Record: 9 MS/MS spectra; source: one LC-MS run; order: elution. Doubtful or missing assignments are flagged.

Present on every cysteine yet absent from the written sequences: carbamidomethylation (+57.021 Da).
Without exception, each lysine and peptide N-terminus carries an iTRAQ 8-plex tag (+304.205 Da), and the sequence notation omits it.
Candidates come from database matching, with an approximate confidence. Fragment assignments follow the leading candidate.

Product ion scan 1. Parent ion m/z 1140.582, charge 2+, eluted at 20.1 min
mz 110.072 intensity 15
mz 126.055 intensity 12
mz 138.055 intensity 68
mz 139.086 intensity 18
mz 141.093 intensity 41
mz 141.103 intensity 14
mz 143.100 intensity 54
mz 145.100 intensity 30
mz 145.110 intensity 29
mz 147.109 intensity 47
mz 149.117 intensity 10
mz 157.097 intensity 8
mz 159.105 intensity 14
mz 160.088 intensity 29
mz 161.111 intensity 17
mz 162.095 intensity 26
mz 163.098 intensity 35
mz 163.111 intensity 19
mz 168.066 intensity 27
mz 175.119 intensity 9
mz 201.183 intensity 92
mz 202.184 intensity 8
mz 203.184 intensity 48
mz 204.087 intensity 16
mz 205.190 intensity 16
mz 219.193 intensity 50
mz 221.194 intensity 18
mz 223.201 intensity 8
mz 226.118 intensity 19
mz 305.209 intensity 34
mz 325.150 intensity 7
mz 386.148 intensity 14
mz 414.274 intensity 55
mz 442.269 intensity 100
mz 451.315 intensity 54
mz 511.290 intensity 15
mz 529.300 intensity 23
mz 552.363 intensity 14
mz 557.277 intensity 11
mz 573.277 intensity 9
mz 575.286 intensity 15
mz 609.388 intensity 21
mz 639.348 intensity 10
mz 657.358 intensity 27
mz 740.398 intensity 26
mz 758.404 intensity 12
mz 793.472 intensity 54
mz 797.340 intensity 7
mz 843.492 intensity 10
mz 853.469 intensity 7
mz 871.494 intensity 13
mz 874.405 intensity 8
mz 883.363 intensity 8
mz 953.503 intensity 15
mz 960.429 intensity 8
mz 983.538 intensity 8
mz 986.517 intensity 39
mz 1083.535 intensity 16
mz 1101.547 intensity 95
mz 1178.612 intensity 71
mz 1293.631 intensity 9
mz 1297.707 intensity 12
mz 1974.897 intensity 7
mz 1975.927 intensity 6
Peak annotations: imm H (110.07), internal-PQ (226.12), intact tag (305.21), internal-PQC (386.15), a1 (414.27), b1 (442.27), y1 (451.32), b2-H2O (511.29), b2 (529.30), y2 (552.36), y3 (609.39), b3-H2O (639.35), b3 (657.36), b4-H2O (740.40), b4 (758.40), y5 (793.47), a5 (843.49), b5-H2O (853.47), b5 (871.49), y6 (953.50), b6 (986.52), b7-H2O (1083.54), b7 (1101.55), y8 (1178.61), y9 (1293.63)
Top candidate: HSQTIDDPQCPSGTK picked at isotope +1
Assignment confidence: firm
Mods: only the fixed ones
Cleavages seen: 12 of 14
Measured neutral mass: 2279.149 Da (M+1 peak)

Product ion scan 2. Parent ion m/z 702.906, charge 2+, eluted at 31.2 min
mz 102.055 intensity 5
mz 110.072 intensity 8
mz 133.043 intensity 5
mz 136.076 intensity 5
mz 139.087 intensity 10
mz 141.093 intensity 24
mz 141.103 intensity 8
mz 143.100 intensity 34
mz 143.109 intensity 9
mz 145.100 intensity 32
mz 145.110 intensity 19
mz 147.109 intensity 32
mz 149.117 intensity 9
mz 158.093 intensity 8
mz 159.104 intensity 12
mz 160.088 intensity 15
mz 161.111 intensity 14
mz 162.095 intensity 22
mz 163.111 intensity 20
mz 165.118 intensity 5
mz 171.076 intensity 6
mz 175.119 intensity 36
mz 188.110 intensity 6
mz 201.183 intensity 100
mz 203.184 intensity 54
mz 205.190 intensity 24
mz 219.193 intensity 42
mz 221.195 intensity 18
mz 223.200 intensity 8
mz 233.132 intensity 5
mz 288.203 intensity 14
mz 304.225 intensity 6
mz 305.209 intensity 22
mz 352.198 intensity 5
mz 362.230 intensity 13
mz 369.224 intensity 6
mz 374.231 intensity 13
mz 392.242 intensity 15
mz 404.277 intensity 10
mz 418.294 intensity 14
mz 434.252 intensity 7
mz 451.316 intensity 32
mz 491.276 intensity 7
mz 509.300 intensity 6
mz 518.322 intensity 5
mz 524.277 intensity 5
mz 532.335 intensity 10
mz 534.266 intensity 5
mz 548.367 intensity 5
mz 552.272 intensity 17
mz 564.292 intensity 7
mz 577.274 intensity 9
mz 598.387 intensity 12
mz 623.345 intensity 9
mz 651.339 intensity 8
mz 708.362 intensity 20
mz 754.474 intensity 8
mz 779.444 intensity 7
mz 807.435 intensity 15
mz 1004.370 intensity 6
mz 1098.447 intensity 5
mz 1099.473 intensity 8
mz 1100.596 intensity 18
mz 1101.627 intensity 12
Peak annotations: imm C(cam) (133.04), intact tag (305.21), y4-NH3++ (369.22), b1 (392.24), y1 (451.32), a2 (524.28), b2-H2O (534.27), b2 (552.27), y2 (598.39), a3 (623.35), b3 (651.34), b4 (708.36), y4 (754.47), b5 (807.44)
Top candidate: SCVGVFK
Assignment confidence: firm
Mods: only the fixed ones
Cleavages seen: 6 of 6
Measured neutral mass: 1403.797 Da

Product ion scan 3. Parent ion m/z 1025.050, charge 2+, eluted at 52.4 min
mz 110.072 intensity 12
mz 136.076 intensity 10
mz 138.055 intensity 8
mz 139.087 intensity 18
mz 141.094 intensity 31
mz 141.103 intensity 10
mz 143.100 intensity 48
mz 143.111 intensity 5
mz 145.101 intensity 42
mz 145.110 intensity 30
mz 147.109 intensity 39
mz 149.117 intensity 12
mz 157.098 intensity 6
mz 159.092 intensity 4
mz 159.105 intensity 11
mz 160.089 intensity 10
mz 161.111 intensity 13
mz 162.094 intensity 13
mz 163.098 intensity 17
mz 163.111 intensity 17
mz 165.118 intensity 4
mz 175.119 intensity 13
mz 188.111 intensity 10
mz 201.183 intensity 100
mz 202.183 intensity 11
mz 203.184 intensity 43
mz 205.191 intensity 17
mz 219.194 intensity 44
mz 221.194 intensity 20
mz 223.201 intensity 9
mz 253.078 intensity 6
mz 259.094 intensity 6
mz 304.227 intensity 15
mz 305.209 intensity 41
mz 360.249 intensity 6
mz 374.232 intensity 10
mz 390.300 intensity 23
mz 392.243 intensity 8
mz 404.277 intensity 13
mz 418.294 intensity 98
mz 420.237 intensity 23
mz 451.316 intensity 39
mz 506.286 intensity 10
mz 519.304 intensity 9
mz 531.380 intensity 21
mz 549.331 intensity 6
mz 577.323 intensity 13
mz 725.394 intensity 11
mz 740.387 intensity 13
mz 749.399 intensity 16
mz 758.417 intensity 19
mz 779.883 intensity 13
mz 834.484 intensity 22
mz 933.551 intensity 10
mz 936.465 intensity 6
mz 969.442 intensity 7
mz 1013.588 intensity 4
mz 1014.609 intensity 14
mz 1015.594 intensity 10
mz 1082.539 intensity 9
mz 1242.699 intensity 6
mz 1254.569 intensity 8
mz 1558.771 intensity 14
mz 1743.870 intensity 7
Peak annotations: intact tag (305.21), a1 (390.30), b1 (418.29), y1 (451.32), b2 (531.38), y3 (725.39), b5 (834.48), b6 (933.55)
Top candidate: ILTSDVFQDCNK picked at isotope +1
Assignment confidence: good
Mods: only the fixed ones
Cleavages seen: 6 of 11
Measured neutral mass: 2048.085 Da (M+1 peak)

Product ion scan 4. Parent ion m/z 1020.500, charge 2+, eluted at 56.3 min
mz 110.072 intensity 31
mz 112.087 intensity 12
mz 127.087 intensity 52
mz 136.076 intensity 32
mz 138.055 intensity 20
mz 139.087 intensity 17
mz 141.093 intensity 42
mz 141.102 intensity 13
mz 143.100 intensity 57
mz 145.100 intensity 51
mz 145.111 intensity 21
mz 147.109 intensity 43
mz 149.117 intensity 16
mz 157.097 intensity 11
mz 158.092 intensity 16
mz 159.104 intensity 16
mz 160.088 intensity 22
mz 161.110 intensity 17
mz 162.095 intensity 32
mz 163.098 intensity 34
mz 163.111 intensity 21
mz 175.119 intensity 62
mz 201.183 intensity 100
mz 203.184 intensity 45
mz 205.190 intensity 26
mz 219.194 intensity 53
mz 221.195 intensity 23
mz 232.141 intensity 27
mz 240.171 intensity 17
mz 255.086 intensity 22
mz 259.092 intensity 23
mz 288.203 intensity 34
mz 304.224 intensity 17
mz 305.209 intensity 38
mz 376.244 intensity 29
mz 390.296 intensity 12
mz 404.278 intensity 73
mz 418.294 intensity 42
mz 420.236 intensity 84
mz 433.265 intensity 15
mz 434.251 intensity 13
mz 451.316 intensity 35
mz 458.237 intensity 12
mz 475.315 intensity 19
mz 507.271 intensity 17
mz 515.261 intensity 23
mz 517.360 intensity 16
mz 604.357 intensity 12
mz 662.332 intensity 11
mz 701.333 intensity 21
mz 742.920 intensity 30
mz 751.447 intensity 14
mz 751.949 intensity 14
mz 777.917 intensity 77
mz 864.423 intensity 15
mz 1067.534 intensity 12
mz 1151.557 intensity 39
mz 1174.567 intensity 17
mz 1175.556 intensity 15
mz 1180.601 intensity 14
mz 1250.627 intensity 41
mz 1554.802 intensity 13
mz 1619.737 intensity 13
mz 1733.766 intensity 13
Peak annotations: imm R-NH3 (112.09), y1-NH3 (158.09), y1 (175.12), y2 (232.14), b1 (420.24), y4 (458.24), b2 (507.27), y5 (515.26), y6 (701.33), b5 (864.42), y10 (1174.57)
Top candidate: DSLEDCVTIWGPEGR picked at isotope +2
Assignment confidence: firm
Mods: only the fixed ones
Cleavages seen: 8 of 14
Measured neutral mass: 2038.985 Da (M+2 peak)

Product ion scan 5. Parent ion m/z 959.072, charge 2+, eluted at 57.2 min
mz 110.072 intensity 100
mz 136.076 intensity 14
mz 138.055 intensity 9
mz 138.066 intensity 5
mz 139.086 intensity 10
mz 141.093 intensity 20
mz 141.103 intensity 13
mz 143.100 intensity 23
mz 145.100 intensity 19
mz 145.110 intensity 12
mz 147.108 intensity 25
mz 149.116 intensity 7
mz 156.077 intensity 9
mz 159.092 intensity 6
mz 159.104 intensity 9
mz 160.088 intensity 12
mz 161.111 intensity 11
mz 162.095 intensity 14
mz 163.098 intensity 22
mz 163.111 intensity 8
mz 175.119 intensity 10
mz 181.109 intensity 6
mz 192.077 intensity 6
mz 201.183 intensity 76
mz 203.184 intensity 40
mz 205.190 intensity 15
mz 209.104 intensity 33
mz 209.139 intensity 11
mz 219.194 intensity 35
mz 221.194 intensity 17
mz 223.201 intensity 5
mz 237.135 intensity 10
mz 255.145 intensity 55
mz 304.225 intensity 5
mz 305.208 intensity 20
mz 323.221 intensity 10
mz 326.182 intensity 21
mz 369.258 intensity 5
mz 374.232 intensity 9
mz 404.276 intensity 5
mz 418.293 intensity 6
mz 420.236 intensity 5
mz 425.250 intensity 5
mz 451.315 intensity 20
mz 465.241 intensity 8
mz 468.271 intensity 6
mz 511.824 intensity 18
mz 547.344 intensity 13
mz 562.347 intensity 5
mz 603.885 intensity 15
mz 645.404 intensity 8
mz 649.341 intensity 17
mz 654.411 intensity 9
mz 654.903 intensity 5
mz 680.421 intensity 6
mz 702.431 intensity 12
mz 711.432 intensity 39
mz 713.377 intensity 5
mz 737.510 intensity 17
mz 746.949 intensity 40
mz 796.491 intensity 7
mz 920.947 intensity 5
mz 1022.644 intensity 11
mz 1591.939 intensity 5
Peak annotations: imm H (110.07), y2-H2O (237.14), y2 (255.15), y3 (326.18), y4 (425.25), b6++ (603.89), b7-H2O++ (645.40), b7++ (654.41), b8-H2O++ (702.43), b8++ (711.43), b1 (737.51), b9++ (746.95), b10++ (796.49), b4 (1022.64)
Top candidate: KVADALTNAVAHV
Assignment confidence: firm
Mods: only the fixed ones
Cleavages seen: 8 of 12
Measured neutral mass: 1916.129 Da

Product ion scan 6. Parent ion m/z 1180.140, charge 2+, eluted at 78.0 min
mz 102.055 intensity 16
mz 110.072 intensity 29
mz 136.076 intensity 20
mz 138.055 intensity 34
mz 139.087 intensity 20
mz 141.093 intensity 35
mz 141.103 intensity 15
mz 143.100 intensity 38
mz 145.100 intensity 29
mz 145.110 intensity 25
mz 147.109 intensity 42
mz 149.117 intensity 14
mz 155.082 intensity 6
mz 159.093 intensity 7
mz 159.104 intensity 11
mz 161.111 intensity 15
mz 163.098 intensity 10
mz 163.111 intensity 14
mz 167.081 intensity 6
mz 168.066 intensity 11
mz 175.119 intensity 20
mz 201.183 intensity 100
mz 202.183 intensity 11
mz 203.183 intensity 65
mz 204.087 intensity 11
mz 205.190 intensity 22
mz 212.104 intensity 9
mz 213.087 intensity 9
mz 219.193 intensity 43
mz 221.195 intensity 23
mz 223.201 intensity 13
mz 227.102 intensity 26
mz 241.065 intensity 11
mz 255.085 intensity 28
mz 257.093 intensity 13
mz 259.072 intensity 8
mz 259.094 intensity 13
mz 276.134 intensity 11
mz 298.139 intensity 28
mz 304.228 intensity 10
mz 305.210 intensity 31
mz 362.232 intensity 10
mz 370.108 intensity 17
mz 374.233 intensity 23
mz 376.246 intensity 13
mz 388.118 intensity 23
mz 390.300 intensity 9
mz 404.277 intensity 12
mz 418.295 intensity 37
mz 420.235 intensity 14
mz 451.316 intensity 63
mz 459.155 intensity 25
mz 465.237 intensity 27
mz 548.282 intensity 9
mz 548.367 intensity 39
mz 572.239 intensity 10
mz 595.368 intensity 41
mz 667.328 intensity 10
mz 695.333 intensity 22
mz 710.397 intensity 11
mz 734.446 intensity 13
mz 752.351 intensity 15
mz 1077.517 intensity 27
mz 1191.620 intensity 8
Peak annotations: imm E (102.06), intact tag (305.21), y1 (451.32), b1 (465.24), b2-H2O (548.28), y3 (595.37), a3 (667.33), b3 (695.33), y4 (710.40), b4 (752.35), b7 (1077.52)
Top candidate: CTEGPIDLVFVIDGSK picked at isotope +1
Assignment confidence: fair
Measured neutral mass: 2358.265 Da (M+1 peak)

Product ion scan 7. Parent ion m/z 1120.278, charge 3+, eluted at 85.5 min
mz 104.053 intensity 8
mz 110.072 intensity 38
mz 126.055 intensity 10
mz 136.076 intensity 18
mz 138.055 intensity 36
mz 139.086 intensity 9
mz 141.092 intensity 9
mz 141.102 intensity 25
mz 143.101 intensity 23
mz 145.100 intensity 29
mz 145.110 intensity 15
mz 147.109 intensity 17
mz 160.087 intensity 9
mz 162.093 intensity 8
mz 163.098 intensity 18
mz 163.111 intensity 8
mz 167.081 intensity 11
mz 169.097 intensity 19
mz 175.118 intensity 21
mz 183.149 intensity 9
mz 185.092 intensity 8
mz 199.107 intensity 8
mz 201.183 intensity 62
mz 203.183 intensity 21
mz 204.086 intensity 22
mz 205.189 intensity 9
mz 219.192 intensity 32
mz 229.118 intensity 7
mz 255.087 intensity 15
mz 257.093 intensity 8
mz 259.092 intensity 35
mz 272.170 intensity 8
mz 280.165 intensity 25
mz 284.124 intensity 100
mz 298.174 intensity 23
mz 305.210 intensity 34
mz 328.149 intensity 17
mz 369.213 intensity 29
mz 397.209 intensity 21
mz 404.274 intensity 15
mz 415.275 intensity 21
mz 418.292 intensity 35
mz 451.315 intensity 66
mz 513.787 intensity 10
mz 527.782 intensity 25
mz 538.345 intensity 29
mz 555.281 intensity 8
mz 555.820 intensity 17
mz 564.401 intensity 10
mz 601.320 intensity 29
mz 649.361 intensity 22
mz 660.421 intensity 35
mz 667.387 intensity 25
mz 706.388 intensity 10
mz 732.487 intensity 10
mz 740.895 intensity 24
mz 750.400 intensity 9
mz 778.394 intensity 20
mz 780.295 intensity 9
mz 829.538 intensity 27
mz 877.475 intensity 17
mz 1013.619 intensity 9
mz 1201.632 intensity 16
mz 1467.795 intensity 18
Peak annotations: imm H (110.07), internal-PLS-H2O (280.17), internal-PLS (298.17), intact tag (305.21), internal-PTE (328.15), y5++ (415.28), b1 (418.29), y1 (451.32), b6++ (527.78), y2 (564.40), b7++ (601.32), b3 (660.42), b9++ (706.39), y4 (732.49), b10-H2O++ (740.90), y5 (829.54), y7 (1013.62), b7 (1201.63)
Top candidate: LLEPHCFPLSLVPTEFCPSPPALK picked at isotope +1
Assignment confidence: good
Mods: only the fixed ones
Cleavages seen: 10 of 23
Measured neutral mass: 3357.812 Da (M+1 peak)

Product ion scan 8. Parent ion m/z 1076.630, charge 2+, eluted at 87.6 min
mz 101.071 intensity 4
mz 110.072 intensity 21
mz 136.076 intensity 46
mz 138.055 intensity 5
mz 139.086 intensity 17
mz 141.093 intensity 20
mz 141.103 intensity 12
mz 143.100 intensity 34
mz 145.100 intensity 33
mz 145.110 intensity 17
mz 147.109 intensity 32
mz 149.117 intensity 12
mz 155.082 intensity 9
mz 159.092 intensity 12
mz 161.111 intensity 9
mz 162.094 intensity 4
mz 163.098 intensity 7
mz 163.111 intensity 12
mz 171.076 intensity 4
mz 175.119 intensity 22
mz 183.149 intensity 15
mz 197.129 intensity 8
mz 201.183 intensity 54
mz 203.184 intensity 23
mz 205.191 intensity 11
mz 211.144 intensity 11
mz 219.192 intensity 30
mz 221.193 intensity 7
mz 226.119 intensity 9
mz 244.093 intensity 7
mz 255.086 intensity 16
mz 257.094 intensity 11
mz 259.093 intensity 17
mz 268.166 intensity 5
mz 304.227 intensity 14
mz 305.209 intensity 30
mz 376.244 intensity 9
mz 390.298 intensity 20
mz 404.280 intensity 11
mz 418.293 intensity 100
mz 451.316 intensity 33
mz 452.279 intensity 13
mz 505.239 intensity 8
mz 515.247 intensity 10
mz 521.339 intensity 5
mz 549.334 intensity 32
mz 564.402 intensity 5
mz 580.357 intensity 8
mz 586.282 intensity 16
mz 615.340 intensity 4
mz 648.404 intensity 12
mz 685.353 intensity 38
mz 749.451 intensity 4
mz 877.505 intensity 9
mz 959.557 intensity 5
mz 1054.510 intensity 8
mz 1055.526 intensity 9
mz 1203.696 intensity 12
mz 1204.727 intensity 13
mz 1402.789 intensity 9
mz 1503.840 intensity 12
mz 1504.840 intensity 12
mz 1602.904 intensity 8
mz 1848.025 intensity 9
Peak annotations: y1 (175.12), intact tag (305.21), a1 (390.30), b1 (418.29), a2 (521.34), b2 (549.33), b3 (648.40), b4 (749.45), b6 (877.51), y11 (1203.70), y14 (1402.79), y15 (1503.84), y15 isotope (1504.84), y16 (1602.90)
Top candidate: LMVTGAAPVSATVLTFLR picked at isotope +1
Assignment confidence: good
Mods: only the fixed ones
Cleavages seen: 7 of 17
Measured neutral mass: 2151.245 Da (M+1 peak)

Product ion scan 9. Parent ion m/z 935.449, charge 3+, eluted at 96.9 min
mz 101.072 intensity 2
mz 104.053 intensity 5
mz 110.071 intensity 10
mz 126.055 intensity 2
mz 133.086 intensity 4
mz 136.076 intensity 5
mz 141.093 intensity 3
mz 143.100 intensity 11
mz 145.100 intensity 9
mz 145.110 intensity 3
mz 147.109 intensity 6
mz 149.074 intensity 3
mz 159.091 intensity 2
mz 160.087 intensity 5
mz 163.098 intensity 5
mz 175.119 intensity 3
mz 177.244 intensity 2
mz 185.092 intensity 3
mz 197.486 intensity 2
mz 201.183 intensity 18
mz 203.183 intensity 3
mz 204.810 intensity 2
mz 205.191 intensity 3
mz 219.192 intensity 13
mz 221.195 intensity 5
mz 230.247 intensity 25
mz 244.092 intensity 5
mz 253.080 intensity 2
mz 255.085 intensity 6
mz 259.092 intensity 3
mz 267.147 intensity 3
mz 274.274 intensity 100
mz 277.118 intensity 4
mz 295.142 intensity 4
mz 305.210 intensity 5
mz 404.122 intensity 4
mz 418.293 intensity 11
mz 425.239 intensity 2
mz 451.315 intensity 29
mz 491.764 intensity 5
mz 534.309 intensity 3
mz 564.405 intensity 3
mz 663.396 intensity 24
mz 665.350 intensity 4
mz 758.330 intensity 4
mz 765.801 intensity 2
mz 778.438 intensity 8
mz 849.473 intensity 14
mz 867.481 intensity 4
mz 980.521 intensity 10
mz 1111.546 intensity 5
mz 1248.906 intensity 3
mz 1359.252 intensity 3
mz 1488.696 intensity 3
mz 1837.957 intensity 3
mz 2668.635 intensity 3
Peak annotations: imm M (104.05), intact tag (305.21), internal-CNE (404.12), b1 (418.29), y5-H2O++ (425.24), y1 (451.32), y3 (663.40), b3 (665.35), b4 (778.44), b5 (849.47), y5 (867.48), b6 (980.52), b7 (1111.55)
Top candidate: LSCIAMMCNEFFEGFPDK
Assignment confidence: firm
Mods: only the fixed ones
Cleavages seen: 9 of 17
Measured neutral mass: 2803.325 Da

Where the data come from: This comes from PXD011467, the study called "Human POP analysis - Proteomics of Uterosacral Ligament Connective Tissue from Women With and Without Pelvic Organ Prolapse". The sample originates from Homo sapiens. Tissue ground in liquid nitrogen, extracted in SDS/DTT/Tris buffer at 95 °C with sonication, tryptic digestion, iTRAQ labelling, LC-MS/MS on a Q Exactive. Digestion enzyme: trypsin. Recorded on Q Exactive.